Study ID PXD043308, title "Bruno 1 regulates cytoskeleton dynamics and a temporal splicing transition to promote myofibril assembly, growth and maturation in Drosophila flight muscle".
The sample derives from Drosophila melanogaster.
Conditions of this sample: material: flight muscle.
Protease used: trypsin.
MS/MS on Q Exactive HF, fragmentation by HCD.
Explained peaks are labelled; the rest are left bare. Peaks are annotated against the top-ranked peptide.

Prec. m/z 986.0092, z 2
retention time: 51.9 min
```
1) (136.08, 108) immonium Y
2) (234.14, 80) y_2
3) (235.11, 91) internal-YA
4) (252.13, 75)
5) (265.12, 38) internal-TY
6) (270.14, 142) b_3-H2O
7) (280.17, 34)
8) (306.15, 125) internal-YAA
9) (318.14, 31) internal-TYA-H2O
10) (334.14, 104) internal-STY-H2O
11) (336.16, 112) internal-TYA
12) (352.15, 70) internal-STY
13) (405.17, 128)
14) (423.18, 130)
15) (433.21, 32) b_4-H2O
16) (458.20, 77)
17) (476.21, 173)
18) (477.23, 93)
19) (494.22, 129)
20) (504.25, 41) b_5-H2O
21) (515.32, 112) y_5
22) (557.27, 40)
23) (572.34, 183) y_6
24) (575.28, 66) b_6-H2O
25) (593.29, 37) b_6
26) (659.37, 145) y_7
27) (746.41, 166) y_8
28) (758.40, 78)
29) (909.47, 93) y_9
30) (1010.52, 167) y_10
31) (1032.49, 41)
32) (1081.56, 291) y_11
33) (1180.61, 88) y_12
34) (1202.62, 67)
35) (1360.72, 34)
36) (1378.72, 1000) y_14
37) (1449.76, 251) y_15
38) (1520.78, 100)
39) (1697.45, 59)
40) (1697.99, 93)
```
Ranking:
1) VSTYAAPTVATYSSGPAISK	near certain
Modifications: none
Molecular formula: C88H139N21O30
Calculated mass: 1969.9997 Da
Error: +2.1 ppm
Intensity explained: 73%
Cleavages seen: 11 of 19
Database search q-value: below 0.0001
Taxon: Drosophila melanogaster
Measured neutral mass: 1970.004 Da
Order not shown by the fragments: V1-A5, P7-T8, P16-I18, S19-K20